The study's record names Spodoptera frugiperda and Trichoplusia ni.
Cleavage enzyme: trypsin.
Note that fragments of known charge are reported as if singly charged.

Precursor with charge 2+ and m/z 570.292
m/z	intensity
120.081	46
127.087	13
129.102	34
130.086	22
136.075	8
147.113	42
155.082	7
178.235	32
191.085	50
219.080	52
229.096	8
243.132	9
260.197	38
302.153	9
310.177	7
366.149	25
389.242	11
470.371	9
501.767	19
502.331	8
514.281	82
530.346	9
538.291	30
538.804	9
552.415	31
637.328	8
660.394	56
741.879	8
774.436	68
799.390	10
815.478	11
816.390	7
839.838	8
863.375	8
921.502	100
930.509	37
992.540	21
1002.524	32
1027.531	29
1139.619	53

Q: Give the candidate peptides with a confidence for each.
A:
- M(+15.99)AFNGTLEIK 99%

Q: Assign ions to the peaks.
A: 120.081: F immonium; 129.102: y1-H2O; 130.086: y1-NH3; 147.113: y1; 155.082: b2-CH4SO; 191.085: a2; 219.080: b2; 260.197: y2; 366.149: b3; 389.242: y3; 538.291: prec-CH4SO(2+); 660.394: y6; 774.436: y7; 816.390: b8-CH4SO; 921.502: y8; 992.540: y9

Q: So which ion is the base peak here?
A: m/z: 921.502 | Ion: y8 | Description: the last 8 residues (FNGTLEIK), charge 1+

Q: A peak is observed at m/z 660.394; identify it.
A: The peak at m/z 660.394 belongs to y6, i.e. the last 6 residues (GTLEIK), charge 1+.

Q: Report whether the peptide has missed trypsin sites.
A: None.

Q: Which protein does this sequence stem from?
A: Protein transport protein SEC23 (LOC113504818, A0A7E5WS01, Trichoplusia ni), residues 401 to 410.